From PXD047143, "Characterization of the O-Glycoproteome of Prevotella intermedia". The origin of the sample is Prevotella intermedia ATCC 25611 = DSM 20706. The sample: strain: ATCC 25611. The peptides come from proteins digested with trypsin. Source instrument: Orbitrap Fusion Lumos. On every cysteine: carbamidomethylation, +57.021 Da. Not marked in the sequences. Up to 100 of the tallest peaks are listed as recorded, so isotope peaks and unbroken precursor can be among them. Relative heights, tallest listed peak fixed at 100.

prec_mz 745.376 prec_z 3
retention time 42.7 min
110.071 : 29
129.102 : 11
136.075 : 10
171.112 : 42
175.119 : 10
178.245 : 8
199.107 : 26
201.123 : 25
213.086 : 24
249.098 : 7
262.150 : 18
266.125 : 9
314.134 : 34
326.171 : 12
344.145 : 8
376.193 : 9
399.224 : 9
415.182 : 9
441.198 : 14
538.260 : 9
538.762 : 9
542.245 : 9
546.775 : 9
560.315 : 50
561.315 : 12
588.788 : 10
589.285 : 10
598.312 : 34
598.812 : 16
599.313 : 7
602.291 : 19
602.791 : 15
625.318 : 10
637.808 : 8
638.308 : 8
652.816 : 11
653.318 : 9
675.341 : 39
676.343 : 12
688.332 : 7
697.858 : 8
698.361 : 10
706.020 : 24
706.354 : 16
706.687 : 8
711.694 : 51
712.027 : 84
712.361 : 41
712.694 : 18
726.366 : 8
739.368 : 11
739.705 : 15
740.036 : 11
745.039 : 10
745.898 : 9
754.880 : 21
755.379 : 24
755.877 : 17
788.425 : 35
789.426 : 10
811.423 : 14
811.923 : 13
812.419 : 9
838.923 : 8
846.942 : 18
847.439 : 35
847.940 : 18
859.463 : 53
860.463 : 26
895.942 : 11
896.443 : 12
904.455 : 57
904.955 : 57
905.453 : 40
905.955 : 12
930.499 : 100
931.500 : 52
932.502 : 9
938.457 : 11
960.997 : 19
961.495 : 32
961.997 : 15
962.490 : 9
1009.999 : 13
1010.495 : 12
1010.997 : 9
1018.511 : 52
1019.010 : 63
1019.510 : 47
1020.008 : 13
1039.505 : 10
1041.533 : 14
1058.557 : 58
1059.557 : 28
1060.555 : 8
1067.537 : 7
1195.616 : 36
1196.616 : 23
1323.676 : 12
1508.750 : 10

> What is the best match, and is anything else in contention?
- TPDLDAINAQHQAALDALNSR, 99%

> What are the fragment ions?
110.071 = imm(H), 171.112 = a2, 175.119 = y1, 199.107 = b2, 213.086 = int(PD), 262.150 = y2, 266.125 = int(QH), 314.134 = b3, 326.171 = int(PDL), 344.145 = int(DLD), 376.193 = y3, 415.182 = int(DLDA), 441.198 = int(PDLD), 542.245 = b5, 560.315 = y5, 561.315 = y5 M+1, 588.788 = b11++, 589.285 = b11++ M+1, 598.312 = y11++, 598.812 = y11++ M+1, 599.313 = y11++ M+2, 625.318 = int(PDLDAI), 652.816 = b12++, 653.318 = b12++ M+1, 675.341 = y6, 676.343 = y6 M+1, 688.332 = b13++, 697.858 = y13++, 698.361 = y13++ M+1, 711.694 = y20+++, 712.027 = y20+++ M+1, 712.361 = y20+++ M+2, 712.694 = y20+++ M+3, 726.366 = b7, 739.368 = prec-H2O+++, 739.705 = prec-H2O+++ M+1, 740.036 = prec-H2O+++ M+2, 754.880 = y14++, 755.379 = y14++ M+1, 755.877 = y14++ M+2, 788.425 = y7, 789.426 = y7 M+1, 811.423 = y15++, 811.923 = y15++ M+1, 812.419 = y15++ M+2, 846.942 = y16++, 847.439 = y16++ M+1, 847.940 = y16++ M+2, 859.463 = y8, 860.463 = y8 M+1, 895.942 = y17-NH3++, 896.443 = y17-NH3++ M+1, 904.455 = y17++, 904.955 = y17++ M+1, 905.453 = y17++ M+2, 905.955 = y17++ M+3, 930.499 = y9, 931.500 = y9 M+1, 932.502 = y9 M+2, 960.997 = y18++, 961.495 = y18++ M+1, 961.997 = y18++ M+2, 962.490 = y18++ M+3, 1009.999 = y19-NH3++, 1010.495 = y19-NH3++ M+1, 1010.997 = y19-NH3++ M+2, 1018.511 = y19++, 1019.010 = y19++ M+1, 1019.510 = y19++ M+2, 1020.008 = y19++ M+3, 1039.505 = b10, 1041.533 = y10-NH3, 1058.557 = y10, 1059.557 = y10 M+1, 1060.555 = y10 M+2, 1195.616 = y11, 1196.616 = y11 M+1, 1323.676 = y12, 1508.750 = y14